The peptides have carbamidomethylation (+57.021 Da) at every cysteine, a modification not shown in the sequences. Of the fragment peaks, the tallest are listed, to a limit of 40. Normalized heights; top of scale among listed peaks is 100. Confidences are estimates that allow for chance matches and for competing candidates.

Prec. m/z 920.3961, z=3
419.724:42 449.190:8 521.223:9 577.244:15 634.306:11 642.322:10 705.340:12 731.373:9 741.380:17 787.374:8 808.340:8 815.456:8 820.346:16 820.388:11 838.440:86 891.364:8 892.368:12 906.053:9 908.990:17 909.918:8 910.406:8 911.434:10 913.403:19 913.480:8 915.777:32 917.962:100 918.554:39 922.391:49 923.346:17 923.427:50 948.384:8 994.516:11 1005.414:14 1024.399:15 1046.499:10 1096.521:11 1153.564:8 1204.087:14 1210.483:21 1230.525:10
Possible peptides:
* [+26.0157]-MYQGAGGEAGGPGASGMDDDAPPASGGAGPK - 40%
Neutral mass: 2758.166 Da
Fragment ions:
419.72 y10^2
449.19 b3
577.24 b5
741.38 y9
820.35 y19-H2O^2
838.44 y10
891.36 b9
948.38 b10
1005.41 b11
1230.53 b14

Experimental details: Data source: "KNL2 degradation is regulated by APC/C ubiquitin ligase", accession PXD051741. Sample origin: Arabidopsis thaliana. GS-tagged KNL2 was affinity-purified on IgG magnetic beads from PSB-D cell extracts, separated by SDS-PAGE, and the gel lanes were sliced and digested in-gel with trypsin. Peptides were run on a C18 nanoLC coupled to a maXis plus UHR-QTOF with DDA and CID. Sample details: extract: IgG bead affinity purification, in-gel tryptic digest. Protein digestion was performed with trypsin. MS/MS acquired on maXis.